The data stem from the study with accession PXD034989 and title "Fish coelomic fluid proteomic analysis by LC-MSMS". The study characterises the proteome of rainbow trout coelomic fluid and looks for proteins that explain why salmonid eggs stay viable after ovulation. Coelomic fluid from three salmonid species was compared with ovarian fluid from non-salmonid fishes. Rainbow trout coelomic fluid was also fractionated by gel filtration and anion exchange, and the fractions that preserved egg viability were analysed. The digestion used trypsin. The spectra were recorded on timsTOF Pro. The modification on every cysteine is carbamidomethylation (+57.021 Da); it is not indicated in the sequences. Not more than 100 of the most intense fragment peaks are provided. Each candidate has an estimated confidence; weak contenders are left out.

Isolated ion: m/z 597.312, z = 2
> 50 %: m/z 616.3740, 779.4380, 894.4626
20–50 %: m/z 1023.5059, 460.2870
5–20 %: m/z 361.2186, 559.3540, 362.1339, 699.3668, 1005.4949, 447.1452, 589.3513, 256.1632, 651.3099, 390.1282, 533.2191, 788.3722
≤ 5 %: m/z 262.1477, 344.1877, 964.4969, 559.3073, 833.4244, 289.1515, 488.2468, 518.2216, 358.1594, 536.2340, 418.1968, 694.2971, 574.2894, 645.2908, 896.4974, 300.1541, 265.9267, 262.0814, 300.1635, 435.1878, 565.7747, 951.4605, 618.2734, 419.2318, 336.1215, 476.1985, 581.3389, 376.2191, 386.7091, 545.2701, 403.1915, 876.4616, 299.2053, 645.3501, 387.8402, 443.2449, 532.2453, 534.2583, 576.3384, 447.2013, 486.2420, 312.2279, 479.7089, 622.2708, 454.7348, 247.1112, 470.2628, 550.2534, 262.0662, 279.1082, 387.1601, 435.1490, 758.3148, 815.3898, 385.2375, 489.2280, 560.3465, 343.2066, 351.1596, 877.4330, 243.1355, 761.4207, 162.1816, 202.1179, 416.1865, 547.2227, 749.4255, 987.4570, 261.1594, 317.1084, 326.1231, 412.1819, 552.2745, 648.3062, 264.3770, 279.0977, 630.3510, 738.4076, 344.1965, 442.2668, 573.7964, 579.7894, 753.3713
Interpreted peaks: 262.1477 is y2; 361.2186 is y3; 460.2870 is y4; 559.3540 is y5; 616.3740 is y6; 779.4380 is y7; 894.4626 is y8; 1023.5059 is y9; 300.1541 is b3; 343.2066 is y3-H2O; 761.4207 is y7-H2O; 876.4616 is y8-H2O; 877.4330 is y8-NH3; 1005.4949 is y9-H2O; 815.3898 is b8-H2O; 256.1632 is int. GVV; 279.0977 is int. DY; 358.1594 is int. LED; 435.1878 is int. DYGV
Match: GLEDYGVVVSR
Confidence: very high
Modifications: none
Molecular formula: C52H84N14O18
Calculated mass: 1192.6088 Da
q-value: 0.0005
Measured neutral mass: 1192.609 Da